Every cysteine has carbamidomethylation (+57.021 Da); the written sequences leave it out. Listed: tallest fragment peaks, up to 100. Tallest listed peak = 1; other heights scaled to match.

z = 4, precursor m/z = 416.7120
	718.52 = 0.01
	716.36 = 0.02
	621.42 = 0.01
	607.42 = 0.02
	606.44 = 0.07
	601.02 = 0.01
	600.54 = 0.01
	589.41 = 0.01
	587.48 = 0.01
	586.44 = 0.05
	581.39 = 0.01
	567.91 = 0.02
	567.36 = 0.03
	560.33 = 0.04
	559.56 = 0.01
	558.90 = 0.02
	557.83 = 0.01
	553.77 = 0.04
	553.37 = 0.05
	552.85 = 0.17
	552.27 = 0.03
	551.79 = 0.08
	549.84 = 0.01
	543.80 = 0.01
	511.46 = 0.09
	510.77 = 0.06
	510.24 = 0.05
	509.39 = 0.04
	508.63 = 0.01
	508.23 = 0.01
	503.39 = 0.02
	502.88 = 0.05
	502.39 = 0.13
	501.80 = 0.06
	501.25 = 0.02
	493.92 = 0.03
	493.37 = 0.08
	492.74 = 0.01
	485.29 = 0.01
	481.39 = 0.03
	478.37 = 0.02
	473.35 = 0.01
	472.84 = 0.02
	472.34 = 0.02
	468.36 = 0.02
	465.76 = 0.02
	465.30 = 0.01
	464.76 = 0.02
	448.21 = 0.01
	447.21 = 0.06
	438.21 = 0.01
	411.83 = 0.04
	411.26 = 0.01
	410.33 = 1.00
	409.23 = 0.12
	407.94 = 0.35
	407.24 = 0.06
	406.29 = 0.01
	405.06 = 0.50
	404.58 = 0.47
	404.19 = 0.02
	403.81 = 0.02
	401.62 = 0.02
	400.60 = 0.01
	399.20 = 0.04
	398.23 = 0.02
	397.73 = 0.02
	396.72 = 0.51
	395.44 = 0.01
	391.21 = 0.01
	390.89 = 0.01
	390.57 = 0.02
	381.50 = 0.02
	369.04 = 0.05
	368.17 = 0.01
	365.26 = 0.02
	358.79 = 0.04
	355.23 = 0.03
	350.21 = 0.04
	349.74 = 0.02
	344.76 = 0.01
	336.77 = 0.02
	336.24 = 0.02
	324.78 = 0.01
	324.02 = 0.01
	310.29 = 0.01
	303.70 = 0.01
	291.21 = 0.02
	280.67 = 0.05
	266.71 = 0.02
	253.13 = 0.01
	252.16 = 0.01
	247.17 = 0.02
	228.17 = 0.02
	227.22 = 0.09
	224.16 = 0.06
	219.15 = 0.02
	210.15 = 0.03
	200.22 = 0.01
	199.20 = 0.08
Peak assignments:
350.21,b3
409.23,y6^2
552.85,y9^2 or b10^2
Proposed sequence: HDPPLSSIPCLHYK
Confidence: highly likely
Competing matches: none
Chemical formula: C75H114N20O21S; Monoisotopic mass: 1662.8188 Da; Explained intensity: 6%; Backbone bonds with an ion: 2 of 13; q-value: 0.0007; Protein: Microprocessor complex subunit DGCR8 (DGCR8, Q8WYQ5); Organism: Homo sapiens; Residues the ladder does not order: H1-P3, P4-I8, P9-K14

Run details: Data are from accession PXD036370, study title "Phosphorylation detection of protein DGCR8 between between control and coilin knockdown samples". Origin (species): Homo sapiens. SDS-PAGE band of DGCR8 excised, reduced with DTT, alkylated with iodoacetamide, in-gel trypsin digested; nanoLC C18 90 min gradient; Orbitrap Fusion positive mode DDA, Orbitrap MS1, ion trap CID MS/MS. Experimental condition: material: DGCR8 protein gel band; genotype: control; extract: in-gel tryptic digest. The digestion used trypsin. Tandem mass spectra were obtained on Orbitrap Fusion by means of CID fragmentation. Fragment m/z values are accurate only to about 0.5.